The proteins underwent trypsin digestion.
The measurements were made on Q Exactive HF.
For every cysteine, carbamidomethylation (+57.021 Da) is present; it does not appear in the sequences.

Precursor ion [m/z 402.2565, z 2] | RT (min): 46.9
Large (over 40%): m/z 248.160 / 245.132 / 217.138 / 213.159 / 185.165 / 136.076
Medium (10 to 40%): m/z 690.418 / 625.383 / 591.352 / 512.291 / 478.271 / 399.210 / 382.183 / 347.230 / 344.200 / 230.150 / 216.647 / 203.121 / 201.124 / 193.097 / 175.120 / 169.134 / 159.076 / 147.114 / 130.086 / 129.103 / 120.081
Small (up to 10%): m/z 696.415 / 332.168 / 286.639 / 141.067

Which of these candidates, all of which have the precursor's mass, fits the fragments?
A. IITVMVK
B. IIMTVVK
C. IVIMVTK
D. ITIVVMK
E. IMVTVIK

C (IVIMVTK).

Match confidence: 99%
What each peak is: y1 = 147.114, y2 = 248.160, y3 = 347.230, y4 = 478.271, y5 = 591.352, y6 = 690.418, b2 = 213.159, y1-H2O = 129.103, y1-NH3 = 130.086, y2-H2O = 230.150, a2 = 185.165, internal-VT = 201.124, internal-IM-CO = 217.138, internal-IM = 245.132, internal-VIM = 344.200